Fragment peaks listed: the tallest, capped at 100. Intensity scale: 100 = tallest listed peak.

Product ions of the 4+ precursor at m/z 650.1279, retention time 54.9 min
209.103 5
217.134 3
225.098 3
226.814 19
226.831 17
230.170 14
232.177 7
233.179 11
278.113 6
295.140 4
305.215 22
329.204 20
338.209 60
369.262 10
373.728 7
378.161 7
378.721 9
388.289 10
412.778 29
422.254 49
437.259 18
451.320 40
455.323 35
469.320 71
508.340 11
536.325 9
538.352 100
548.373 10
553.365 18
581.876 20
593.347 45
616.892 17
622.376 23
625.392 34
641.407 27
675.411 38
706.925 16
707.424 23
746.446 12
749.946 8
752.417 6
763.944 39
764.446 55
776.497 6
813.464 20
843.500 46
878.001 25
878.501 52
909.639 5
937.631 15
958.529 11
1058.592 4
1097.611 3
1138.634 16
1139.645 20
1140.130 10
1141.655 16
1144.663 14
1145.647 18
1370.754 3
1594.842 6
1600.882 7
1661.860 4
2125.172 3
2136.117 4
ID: (tmtpro)-K(tmtpro)SIPAGSYNIDPAHSK(tmtpro), probability 99%
PTMs: a TMTpro tag on the N-terminus, a TMTpro tag on K1 and a TMTpro tag on K16; Chemical formula: C98[13C]21H192N24[15N]6O33; Calculated mass: 2596.4795 Da; Backbone bonds with an ion: 14 of 15; Cleavage: one end was not made by the enzyme; Residues the ladder does not order: P4-A5
Explained peaks:
y2 538.352
b3++ 469.320
y3++ 338.209
b9++ 13C 764.446
b11++ 13C 878.501
y5++ 422.254
y5 843.500
y1 451.320
b9++ 763.944
y3 675.411
b7++ 625.392
b2++ 412.778
b11++ 878.001
b8++ 13C 707.424
tag ion 305.215
y3-H2O++ 329.204
b6++ 581.876
b5++ 553.365
b8++ 706.925
b3 937.631
y4 746.446
y6 958.529
b1++ 369.262
y4++ 373.728
YN internal 278.113
AH internal 209.103
a3 909.639
HS internal 225.098

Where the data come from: Proteolysis was carried out with trypsin. Instrument = Orbitrap Fusion Lumos.